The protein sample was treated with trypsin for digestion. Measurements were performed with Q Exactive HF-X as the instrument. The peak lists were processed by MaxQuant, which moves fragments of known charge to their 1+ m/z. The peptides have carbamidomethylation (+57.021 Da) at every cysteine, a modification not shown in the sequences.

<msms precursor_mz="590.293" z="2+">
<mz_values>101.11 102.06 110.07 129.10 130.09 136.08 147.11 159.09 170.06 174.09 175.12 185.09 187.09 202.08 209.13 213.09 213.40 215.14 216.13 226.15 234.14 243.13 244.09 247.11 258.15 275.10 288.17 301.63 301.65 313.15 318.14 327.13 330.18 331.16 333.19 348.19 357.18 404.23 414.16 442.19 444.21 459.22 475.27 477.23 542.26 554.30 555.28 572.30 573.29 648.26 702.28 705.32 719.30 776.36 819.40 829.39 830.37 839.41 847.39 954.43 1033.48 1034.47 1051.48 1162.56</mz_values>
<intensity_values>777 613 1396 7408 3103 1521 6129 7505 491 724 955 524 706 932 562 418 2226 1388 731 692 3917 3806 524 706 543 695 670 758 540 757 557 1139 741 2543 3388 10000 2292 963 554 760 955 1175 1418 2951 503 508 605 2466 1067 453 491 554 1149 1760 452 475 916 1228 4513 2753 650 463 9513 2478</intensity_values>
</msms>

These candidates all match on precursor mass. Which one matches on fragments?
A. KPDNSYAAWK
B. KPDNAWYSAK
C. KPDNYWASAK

A, peptide KPDNSYAAWK.

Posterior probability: 99%
Fragment annotation:
a1	101.11
y1-H2O	129.10
y1-NH3	130.09
Y immonium	136.08
y1	147.11
W immonium	159.09
int NS-CO	174.09
int PD-CO	185.09
int NS	202.08
b2-NH3	209.13
int PD	213.09
b2	226.15
int PDN	327.13
y2	333.19
y3	404.23
int PDNS	414.16
y4	475.27
b5	542.26
int PDNSYA	648.26
b6	705.32
b7	776.36
a8	819.40
b8-H2O	829.39
b8-NH3	830.37
y7	839.41
b8	847.39
y8	954.43
b9	1033.48
y9	1051.48